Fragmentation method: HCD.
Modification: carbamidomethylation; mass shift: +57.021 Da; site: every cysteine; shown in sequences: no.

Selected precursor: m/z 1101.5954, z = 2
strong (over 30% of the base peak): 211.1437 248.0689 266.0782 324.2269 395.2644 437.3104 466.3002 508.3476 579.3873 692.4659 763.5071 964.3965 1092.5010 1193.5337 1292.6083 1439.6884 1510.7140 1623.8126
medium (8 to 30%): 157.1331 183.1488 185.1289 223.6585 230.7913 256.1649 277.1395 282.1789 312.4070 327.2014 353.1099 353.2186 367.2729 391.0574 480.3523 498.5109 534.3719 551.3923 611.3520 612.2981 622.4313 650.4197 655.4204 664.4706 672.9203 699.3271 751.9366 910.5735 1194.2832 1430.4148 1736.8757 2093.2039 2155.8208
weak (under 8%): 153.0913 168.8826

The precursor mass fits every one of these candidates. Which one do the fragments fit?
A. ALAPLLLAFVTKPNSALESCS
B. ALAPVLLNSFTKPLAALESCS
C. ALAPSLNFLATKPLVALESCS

Candidate A. A count of matched b and y ions gives 18 for A, 5 for B and 5 for C.

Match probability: 99%
Interpreted peaks: 266.08 is y(2), 353.11 is y(3), 964.40 is y(9), 1092.50 is y(10), 1193.53 is y(11), 1292.61 is y(12), 1439.69 is y(13), 1510.71 is y(14), 1623.81 is y(15), 1736.88 is y(16), 185.13 is b(2), 256.16 is b(3), 353.22 is b(4), 466.30 is b(5), 579.39 is b(6), 692.47 is b(7), 763.51 is b(8), 910.57 is b(9), 248.07 is y(2)-H2O, 157.13 is a(2), 551.39 is a(6), 664.47 is a(7), 183.15 is int(PL-CO), 211.14 is int(PL), 282.18 is int(LAP), 324.23 is int(PLL), 327.20 is int(TKP), 395.26 is int(LAPL), 437.31 is int(PLLL), 508.35 is int(PLLLA), 612.30 is int(PNSALE)